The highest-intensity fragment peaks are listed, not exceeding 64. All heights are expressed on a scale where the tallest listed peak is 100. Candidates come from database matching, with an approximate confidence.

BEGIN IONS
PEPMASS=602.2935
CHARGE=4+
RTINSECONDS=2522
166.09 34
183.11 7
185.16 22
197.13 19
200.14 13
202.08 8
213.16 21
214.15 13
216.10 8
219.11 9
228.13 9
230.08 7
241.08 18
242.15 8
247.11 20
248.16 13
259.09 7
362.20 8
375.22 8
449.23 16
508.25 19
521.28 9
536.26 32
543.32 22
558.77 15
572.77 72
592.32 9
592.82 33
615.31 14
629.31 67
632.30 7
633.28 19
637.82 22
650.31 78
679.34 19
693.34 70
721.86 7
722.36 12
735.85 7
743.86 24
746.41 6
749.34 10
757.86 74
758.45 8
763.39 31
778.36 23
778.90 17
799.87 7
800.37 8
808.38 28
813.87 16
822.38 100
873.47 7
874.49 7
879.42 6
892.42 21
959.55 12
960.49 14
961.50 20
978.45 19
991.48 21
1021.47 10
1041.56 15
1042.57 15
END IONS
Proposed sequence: RQTQTERDELQEEINSSNTK (almost certain, 99%)
Elemental formula: C95H160N32O41 | Precursor mass error: +1.3 ppm | Cleavages seen: 12 of 19 | Protein: Myosin-9 (MYH9, A0A671YDP7) | Location: 1723-1742 | Precursor neutral mass: 2405.145 Da | Stretches of unproven order: R1-T5, E6-D8, T19-K20
Assigned peaks:
- 248.16: y2 +TK
- 362.20: y3 +N
- 449.23: y4 +S
- 536.26: y5 +S
- 650.31: y6 +N
- 763.39: y7 +I
- 1021.47: y9 +EE
- 615.31: b5
- 508.25: b8++ +ERD
- 572.77: b9++ +E
- 629.31: b10++ +L
- 693.34: b11++ +Q
- 757.86: b12++ +E
- 822.38: b13++ +E
- 632.30: y6-H2O
- 633.28: y6-NH3
- 749.34: b12-NH3++
- 813.87: b13-NH3++
- 200.14: int IN-CO
- 202.08: int NS
- 214.15: int LQ-CO
- 216.10: int NT
- 228.13: int IN
- 241.08: int EE-H2O
- 242.15: int LQ
- 259.09: int EE

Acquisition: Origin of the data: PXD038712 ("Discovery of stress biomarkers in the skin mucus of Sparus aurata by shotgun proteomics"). Sample species: Sparus aurata. Sample conditions: material: skin mucus; treatment: hypoxia. The sample was digested using trypsin. The instrument was Q Exactive.